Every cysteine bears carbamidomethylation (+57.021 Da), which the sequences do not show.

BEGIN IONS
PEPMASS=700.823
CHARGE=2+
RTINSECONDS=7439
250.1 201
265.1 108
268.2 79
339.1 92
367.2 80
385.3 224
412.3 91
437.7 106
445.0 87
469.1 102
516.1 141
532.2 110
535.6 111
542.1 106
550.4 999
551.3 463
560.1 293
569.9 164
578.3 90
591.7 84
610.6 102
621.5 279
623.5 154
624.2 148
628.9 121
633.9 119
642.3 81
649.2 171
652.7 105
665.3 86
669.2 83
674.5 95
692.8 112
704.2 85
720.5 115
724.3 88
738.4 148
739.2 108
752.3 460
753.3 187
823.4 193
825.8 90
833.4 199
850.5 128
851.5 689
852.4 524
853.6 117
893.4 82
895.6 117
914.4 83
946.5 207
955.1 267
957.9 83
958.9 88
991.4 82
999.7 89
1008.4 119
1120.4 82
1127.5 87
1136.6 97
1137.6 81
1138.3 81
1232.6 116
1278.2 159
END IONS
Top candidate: IDCFSEVPTSVF (55%)
Marked peaks: 265.1: y2, 550.4: y5, 551.3: y5 13C, 724.3: a6, 752.3: b6, 753.3: b6 13C, 823.4: a7, 833.4: b7-H2O, 851.5: b7, 1136.6: b10, 1137.6: b10 13C

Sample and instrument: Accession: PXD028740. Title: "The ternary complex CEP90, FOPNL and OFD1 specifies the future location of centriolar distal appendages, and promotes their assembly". Taxon: Homo sapiens. Experimental condition: strain: HEK293 Flp-In T-REx; material: centrosome-nucleus complexes; extract: streptavidin pull-down (BioID). Protein cleavage by trypsin. The instrument was Orbitrap Fusion, and the fragmentation method was CID. Fragment tolerance: 0.5 m/z.